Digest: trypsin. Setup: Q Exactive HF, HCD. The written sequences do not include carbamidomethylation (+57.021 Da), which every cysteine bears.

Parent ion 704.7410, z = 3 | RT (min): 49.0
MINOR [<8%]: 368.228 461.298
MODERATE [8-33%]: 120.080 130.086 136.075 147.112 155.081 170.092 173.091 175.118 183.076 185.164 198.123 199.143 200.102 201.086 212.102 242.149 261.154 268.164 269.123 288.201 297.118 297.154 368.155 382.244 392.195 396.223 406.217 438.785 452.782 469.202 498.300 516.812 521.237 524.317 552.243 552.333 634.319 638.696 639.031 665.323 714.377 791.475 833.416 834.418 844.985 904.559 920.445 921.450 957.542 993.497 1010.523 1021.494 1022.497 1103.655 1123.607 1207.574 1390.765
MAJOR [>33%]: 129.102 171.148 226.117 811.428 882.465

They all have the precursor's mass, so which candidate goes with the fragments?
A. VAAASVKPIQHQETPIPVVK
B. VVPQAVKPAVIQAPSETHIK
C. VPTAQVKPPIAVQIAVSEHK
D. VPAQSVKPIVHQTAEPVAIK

Option B: VVPQAVKPAVIQAPSETHIK. How many b and y ions match? 2 for A, 12 for B, 1 for C and 3 for D.

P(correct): 0.99
Peak identities:
129.102  y1-H2O
130.086  y1-NH3
147.112  y1
171.148  a2
199.143  b2
268.164  internal PAV
297.154  internal PQA
368.155  internal ETH
396.223  internal VPQA
406.217  y7++
498.300  y4
524.317  internal PQAVK
552.243  internal PSETH
638.696  y18+++
639.031  y18+++ isotope
665.323  internal PSETHI
714.377  y6
811.428  y7
844.985  y16++
882.465  y8
957.542  y18++
993.497  y9-NH3
1010.523  y9
1123.607  y10
1390.765  y13